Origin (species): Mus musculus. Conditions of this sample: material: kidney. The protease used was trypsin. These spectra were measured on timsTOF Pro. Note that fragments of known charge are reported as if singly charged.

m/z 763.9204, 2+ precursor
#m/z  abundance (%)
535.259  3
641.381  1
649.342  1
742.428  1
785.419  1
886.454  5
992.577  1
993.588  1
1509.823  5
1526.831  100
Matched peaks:
535.259 y4
641.381 b5
742.428 b6
785.419 y6
886.454 y7
992.577 b8
993.588 b8 M+1
1526.831 precursor
First choice: LAELK[hydroxyisobutyryl]THIC[Carbamidomethyl]VTR
Probability correct: 35%
Also possible: other (confidence 65%)
Measured neutral mass: 1525.826 Da